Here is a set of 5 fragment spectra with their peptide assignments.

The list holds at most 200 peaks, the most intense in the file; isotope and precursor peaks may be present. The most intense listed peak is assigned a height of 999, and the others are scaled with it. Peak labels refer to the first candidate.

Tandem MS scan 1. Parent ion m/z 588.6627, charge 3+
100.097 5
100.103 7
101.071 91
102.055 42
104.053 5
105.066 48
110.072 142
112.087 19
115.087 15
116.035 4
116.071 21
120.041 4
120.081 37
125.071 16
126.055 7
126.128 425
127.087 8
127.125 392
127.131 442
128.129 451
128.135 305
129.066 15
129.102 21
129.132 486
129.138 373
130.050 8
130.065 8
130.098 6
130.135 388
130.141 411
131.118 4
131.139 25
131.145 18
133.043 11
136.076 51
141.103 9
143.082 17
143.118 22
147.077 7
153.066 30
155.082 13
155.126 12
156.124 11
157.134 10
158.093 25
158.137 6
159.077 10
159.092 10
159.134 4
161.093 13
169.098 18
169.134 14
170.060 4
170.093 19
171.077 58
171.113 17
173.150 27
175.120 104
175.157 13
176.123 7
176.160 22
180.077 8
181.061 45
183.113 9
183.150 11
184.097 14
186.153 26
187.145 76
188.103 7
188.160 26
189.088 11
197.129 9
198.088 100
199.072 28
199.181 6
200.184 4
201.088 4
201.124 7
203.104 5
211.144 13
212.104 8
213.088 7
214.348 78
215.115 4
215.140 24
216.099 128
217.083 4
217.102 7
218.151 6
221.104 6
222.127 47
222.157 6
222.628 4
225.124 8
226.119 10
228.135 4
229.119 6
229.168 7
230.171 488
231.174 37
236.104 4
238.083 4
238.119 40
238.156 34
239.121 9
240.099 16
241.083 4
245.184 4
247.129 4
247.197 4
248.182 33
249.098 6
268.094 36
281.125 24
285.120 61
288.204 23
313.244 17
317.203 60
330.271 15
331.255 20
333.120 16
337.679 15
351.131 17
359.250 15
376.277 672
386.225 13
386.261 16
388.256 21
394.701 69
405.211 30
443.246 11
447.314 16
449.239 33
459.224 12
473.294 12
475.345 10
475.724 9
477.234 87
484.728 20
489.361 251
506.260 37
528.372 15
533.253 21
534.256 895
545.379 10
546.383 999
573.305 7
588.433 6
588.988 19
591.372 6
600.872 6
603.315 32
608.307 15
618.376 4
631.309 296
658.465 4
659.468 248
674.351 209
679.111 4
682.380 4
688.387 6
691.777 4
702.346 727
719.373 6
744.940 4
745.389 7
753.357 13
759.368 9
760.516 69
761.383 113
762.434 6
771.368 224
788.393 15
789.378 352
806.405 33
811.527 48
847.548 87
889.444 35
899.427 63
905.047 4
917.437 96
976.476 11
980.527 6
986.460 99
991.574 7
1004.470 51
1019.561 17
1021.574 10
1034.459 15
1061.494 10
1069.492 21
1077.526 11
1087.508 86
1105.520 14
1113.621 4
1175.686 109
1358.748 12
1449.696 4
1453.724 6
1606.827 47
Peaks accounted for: 101.07 is imm(Q), 126.13 is reporter, 127.09 is int GP-28, 127.13 is reporter, 127.13 is reporter, 128.13 is reporter, 128.14 is reporter, 129.13 is reporter, 129.14 is reporter, 130.14 is reporter, 130.14 is reporter, 131.14 is reporter, 131.15 is reporter, 133.04 is imm(C(cam)), 141.10 is int PA-28, 143.12 is int LG-28, 155.08 is int GP, 159.08 is int AS, 161.09 is int ST-28, 169.10 is int PA, 171.08 is int ST-18, 171.11 is int LG, 187.15 is int TL-28, 188.10 is int SQ-28, 189.09 is int ST, 197.13 is int TL-18, 198.09 is int SQ-18, 215.14 is int TL, 216.10 is int SQ, 217.10 is int SQ iso1, 226.12 is int GPA, 230.17 is intact tag, 231.17 is intact tag iso1, 245.18 is y2^2, 317.20 is b1, 359.25 is y1-17, 376.28 is y1, 449.24 is a2, 459.22 is b2-18, 477.23 is b2, 489.36 is y2, 506.26 is a3, 528.37 is y3-18, 534.26 is b3, 546.38 is y3, 603.32 is a4, 631.31 is b4, 659.47 is y4, 674.35 is a5, 702.35 is b5, 760.52 is y5, 761.38 is a6, 771.37 is b6-18, 789.38 is b6, 847.55 is y6, 889.44 is a7, 899.43 is b7-18, 917.44 is b7, 976.48 is a8, 986.46 is b8-18, 1004.47 is b8, 1077.53 is a9, 1087.51 is b9-18, 1105.52 is b9
Best candidate: (tmt)-SC(cam)GPASQSTLGLK(tmt), secure
Error: +0.5 ppm
Share of listed intensity explained: 82%
Protein's organism: Homo sapiens
Observed mass: 1762.966 Da

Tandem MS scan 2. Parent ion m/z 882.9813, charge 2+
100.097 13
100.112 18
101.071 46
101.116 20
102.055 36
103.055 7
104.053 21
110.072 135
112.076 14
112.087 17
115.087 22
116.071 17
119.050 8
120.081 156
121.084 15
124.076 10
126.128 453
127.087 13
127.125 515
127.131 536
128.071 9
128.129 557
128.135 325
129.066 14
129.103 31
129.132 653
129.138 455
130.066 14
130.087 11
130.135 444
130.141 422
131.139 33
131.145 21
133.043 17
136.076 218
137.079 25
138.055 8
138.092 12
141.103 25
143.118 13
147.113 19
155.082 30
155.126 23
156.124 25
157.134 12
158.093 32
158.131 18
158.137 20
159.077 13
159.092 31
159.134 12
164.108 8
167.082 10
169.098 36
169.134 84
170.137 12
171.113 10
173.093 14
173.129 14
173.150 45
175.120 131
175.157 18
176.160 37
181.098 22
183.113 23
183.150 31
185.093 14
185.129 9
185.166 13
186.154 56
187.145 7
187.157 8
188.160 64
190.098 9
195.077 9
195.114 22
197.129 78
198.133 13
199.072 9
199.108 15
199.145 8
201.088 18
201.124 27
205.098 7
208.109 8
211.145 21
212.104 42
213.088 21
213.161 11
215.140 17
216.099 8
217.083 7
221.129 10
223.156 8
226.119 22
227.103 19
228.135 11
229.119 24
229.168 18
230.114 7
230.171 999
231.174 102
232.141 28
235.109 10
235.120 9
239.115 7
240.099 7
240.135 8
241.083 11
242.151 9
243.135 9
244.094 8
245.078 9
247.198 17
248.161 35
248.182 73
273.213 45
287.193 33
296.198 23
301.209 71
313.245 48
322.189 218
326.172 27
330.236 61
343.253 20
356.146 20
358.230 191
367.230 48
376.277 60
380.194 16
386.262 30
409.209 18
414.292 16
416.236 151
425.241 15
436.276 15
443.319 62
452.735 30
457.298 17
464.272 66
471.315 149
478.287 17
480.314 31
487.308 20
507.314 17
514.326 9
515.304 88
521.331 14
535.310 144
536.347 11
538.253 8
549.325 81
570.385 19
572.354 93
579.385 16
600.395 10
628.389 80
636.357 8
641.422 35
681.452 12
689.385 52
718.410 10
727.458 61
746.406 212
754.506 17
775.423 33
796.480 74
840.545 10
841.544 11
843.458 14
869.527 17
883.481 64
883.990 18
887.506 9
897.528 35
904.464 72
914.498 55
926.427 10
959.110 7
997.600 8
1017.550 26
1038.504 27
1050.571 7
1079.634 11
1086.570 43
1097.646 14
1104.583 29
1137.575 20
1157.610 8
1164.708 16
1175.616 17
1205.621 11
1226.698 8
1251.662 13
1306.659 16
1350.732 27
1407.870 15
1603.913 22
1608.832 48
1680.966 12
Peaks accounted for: 112.09 is imm(R-17), 120.08 is imm(F), 121.08 is imm(F) iso1, 126.13 is reporter, 127.13 is reporter, 127.13 is reporter, 128.13 is reporter, 128.14 is reporter, 129.13 is reporter, 129.14 is reporter, 130.14 is reporter, 130.14 is reporter, 131.14 is reporter, 131.15 is reporter, 133.04 is imm(C(cam)), 158.09 is y1-17, 175.12 is y1, 230.17 is intact tag, 231.17 is intact tag iso1, 273.21 is a1, 301.21 is b1, 322.19 is y2, 416.24 is b2, 487.31 is a3, 515.30 is b3, 600.40 is a4, 628.39 is b4, 727.46 is b5, 840.55 is b6, 841.54 is b6 iso1, 1038.50 is y9, 1137.58 is y10
Best candidate: (tmt)-ADVIVLAGTVC(cam)DFR, secure
Error: +2.1 ppm
Share of listed intensity explained: 59%
Protein's organism: Homo sapiens
Observed mass: 1763.948 Da

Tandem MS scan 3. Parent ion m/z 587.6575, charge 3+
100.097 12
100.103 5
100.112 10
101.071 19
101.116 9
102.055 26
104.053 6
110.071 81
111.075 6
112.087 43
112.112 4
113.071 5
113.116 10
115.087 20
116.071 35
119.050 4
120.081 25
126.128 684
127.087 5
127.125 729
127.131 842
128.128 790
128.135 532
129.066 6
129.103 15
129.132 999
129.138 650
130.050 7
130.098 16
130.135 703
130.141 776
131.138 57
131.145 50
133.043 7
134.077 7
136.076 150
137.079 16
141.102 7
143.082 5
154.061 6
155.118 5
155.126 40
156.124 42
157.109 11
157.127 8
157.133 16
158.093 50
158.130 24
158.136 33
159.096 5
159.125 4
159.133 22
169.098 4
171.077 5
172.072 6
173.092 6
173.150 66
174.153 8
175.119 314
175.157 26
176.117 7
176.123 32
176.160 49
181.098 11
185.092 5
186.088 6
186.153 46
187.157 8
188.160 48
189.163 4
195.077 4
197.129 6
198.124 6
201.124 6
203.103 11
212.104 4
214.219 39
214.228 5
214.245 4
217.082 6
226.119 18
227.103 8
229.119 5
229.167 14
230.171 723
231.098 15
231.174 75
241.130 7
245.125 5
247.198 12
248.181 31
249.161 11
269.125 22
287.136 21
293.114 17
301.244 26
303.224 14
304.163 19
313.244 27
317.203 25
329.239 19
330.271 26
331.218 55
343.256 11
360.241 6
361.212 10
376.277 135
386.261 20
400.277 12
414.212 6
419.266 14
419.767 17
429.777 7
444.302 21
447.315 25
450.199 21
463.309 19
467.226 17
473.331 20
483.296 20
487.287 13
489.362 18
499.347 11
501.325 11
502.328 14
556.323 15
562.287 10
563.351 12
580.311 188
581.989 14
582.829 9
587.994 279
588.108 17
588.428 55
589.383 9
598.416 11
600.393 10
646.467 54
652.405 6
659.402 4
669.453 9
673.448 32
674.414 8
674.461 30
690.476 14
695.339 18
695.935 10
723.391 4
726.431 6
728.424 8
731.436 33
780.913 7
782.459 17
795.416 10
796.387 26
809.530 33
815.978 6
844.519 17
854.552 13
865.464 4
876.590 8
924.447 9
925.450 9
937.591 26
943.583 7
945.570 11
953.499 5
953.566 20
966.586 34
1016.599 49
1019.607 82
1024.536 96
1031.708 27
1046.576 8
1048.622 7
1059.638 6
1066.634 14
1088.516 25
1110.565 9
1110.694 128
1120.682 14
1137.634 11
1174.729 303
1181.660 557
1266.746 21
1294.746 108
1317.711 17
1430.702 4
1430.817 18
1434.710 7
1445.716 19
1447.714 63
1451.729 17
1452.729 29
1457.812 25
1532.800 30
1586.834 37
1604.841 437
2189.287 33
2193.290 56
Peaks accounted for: 101.07 is imm(Q), 102.06 is imm(E), 112.09 is imm(R-17), 126.13 is reporter, 127.13 is reporter, 127.13 is reporter, 128.13 is reporter, 128.14 is reporter, 129.13 is reporter, 129.14 is reporter, 130.14 is reporter, 130.14 is reporter, 131.14 is reporter, 131.15 is reporter, 136.08 is imm(Y), 137.08 is imm(Y) iso1, 157.11 is y1-18, 158.09 is y1-17, 159.10 is y1-17 iso1, 175.12 is y1, 176.12 is y1 iso1, 230.17 is intact tag, 231.17 is intact tag iso1, 287.14 is y2-17, 304.16 is y2, 317.20 is b1, 419.27 is b3^2, 450.20 is y3-17, 467.23 is y3, 483.30 is b4^2, 580.31 is y4, 581.99 is precursor-17^3, 646.47 is a2, 674.46 is b2, 695.34 is y5, 796.39 is y6, 809.53 is a3, 924.45 is y7, 925.45 is y7 iso1, 1048.62 is b5-18, 1066.63 is b5, 1181.66 is b6, 1266.75 is a7, 1294.75 is b7, 1457.81 is b8
Best candidate: (tmt)-SK(tmt)YQTDLYER, secure
Error: -0.2 ppm
Share of listed intensity explained: 71%
Protein's organism: Homo sapiens
Observed mass: 1759.951 Da

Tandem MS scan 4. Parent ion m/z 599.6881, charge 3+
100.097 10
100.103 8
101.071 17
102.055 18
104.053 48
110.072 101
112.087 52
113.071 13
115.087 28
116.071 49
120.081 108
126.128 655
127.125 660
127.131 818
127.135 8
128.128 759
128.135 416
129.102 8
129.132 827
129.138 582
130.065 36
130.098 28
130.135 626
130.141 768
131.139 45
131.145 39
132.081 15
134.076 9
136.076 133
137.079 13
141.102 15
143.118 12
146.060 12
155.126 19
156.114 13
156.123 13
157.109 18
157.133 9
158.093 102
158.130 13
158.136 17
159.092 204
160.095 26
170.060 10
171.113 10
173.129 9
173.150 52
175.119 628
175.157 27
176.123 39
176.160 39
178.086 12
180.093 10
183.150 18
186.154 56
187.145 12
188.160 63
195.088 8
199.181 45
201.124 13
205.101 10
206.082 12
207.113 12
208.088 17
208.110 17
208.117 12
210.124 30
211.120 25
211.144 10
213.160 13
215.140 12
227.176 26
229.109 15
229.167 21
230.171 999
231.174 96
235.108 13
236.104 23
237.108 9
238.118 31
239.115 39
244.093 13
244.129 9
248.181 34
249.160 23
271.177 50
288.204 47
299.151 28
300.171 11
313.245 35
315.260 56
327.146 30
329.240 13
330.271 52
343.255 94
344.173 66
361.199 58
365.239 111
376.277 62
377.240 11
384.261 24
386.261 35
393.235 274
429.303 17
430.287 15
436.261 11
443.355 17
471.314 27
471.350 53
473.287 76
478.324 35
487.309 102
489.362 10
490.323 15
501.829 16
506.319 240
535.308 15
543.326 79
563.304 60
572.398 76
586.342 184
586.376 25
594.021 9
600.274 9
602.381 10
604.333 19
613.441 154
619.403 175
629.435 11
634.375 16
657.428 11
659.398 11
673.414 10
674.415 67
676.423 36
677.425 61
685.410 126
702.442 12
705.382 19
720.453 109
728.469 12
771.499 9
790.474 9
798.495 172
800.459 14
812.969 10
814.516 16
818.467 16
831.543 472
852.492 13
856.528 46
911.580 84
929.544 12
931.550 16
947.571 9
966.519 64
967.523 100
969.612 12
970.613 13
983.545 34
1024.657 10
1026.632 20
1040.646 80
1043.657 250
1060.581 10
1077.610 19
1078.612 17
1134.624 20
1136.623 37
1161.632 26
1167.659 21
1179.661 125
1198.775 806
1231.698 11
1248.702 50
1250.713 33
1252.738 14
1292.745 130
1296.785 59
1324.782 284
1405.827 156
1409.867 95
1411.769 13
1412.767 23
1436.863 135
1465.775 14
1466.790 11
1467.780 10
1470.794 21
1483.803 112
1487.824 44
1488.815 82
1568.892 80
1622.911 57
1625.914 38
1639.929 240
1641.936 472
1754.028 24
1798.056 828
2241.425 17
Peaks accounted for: 104.05 is imm(M), 112.09 is imm(R-17), 126.13 is reporter, 127.13 is reporter, 127.13 is reporter, 127.14 is reporter, 128.13 is reporter, 128.14 is reporter, 129.13 is reporter, 129.14 is reporter, 130.14 is reporter, 130.14 is reporter, 131.14 is reporter, 131.15 is reporter, 136.08 is imm(Y), 137.08 is imm(Y) iso1, 157.11 is y1-18, 158.09 is y1-17, 159.09 is imm(W), 160.10 is imm(W) iso1, 175.12 is y1, 176.12 is y1 iso1, 230.17 is intact tag, 231.17 is intact tag iso1, 344.17 is y2-17, 361.20 is y2, 365.24 is a1, 393.24 is b1, 478.32 is a2, 506.32 is b2, 586.38 is int DK(tmt)L, 604.33 is int MDK(tmt), 619.40 is b3, 657.43 is int K(tmt)LW, 702.44 is b4-18, 705.38 is int TMDK(tmt), 720.45 is b4, 814.52 is y4-17, 831.54 is y4, 929.54 is y5-17, 966.52 is b6, 1060.58 is y6-17, 1077.61 is y6, 1078.61 is y6 iso1, 1161.63 is y7-17, 1436.86 is b8
Best candidate: (tmt)-YLLTMDK(tmt)LWR, secure
Error: +0.0 ppm
Share of listed intensity explained: 56%
Protein's organism: Homo sapiens
Observed mass: 1796.042 Da

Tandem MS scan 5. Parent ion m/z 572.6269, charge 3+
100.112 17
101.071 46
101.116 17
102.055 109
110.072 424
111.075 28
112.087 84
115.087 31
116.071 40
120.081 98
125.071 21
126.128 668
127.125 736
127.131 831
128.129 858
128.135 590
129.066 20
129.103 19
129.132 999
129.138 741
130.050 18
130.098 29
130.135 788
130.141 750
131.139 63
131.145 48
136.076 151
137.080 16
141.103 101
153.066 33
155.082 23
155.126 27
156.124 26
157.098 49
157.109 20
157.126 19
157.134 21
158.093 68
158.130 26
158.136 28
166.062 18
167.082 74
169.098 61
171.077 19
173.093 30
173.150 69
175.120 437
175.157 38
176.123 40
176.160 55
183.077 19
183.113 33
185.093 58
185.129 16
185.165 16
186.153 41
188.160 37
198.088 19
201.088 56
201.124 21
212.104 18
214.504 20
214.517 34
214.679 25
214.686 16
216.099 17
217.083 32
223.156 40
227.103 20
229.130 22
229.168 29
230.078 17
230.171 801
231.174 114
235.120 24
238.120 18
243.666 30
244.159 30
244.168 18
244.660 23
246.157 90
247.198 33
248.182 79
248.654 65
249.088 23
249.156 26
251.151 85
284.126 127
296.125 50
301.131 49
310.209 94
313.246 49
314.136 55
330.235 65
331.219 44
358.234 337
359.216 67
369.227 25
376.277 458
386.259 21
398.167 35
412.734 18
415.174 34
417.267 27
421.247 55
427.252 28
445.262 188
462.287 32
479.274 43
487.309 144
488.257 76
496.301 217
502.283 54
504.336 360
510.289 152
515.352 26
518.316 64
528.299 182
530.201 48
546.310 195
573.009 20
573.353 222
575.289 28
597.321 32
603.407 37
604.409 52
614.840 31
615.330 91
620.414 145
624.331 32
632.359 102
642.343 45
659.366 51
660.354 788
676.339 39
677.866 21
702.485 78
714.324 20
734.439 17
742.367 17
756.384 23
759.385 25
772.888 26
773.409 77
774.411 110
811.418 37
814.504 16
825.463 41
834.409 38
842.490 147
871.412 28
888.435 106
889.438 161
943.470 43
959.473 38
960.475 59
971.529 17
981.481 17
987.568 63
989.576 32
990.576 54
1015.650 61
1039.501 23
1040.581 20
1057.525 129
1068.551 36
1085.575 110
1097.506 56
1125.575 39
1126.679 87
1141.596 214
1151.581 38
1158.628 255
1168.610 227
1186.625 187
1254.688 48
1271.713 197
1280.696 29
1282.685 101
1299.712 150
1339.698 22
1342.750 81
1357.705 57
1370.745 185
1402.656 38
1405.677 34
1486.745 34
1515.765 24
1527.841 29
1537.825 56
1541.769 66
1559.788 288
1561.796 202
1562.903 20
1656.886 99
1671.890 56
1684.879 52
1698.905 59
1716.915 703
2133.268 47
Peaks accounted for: 101.07 is imm(Q), 110.07 is imm(H), 111.08 is imm(H) iso1, 112.09 is imm(R-17), 126.13 is reporter, 127.13 is reporter, 127.13 is reporter, 128.13 is reporter, 128.14 is reporter, 129.13 is reporter, 129.14 is reporter, 130.14 is reporter, 130.14 is reporter, 131.14 is reporter, 131.15 is reporter, 136.08 is imm(Y), 137.08 is imm(Y) iso1, 157.11 is y1-18, 158.09 is y1-17, 175.12 is y1, 176.12 is y1 iso1, 229.13 is y2-17, 230.17 is intact tag, 231.17 is intact tag iso1, 246.16 is y2, 248.65 is y4^2, 249.16 is y4^2 iso1, 284.13 is int PAD, 330.24 is a1, 358.23 is b1, 398.17 is int NPAD, 415.17 is int NYH, 417.27 is a2, 427.25 is b2-18, 445.26 is b2, 479.27 is y4-17, 496.30 is y4, 518.32 is a3, 528.30 is b3-18, 530.20 is int DNYH, 546.31 is b3, 632.36 is a4, 642.34 is b4-18, 659.37 is y5, 660.35 is b4, 756.38 is y6-17, 773.41 is y6, 811.42 is b6-17, 871.41 is y7-17, 888.44 is y7, 943.47 is b7, 959.47 is y8, 1039.50 is b8-18, 1057.53 is b8, 1541.77 is b12
Best candidate: (tmt)-QSTNPADNYHLAR, secure
Error: -0.1 ppm
Share of listed intensity explained: 57%
Protein's organism: Homo sapiens
Observed mass: 1714.859 Da

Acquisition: Sample from Homo sapiens. The proteins had been digested by trypsin. Acquired on Q Exactive HF-X. These are deconvoluted peaks, so an ion of higher charge, the precursor included, can appear at its 1+ m/z.